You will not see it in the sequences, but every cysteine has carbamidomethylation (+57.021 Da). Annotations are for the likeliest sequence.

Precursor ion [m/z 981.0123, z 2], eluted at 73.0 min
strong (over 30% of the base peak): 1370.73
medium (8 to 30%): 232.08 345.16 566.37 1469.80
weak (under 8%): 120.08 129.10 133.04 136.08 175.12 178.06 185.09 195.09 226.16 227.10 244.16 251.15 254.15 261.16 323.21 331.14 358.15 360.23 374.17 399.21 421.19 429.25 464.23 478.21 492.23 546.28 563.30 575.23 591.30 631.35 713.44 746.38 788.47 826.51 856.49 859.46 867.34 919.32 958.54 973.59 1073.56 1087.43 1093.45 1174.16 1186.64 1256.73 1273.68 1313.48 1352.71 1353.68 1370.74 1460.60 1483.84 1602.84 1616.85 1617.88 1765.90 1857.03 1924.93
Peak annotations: 175.12 y1; 631.35 y5; 746.38 y6; 859.46 y7; 958.54 y8; 1073.56 y9; 1186.64 y10; 1273.68 y11; 1370.73 y12; 1469.80 y13; 1616.85 y14; 232.08 b2; 345.16 b3; 492.23 b4; 591.30 b5; 1352.71 y12-H2O; 464.23 a4; 563.30 a5; 185.09 int PS; 261.16 int LF; 360.23 int LFV; 421.19 int CLF; 120.08 Imm-F; 133.04 Imm-C(cam)
Rank 1: ACLFVPSIDVLN[Deamidated]QNTLR
Probability: 95%
Mods: deamidation on N12
Backbone bonds with an ion: 12 of 16
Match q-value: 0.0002
Organism: Homo sapiens
Residues the ladder does not order: A1-C2, Q13-L16

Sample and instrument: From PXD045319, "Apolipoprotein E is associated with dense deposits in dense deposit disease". Source organism: Homo sapiens. Protease: trypsin.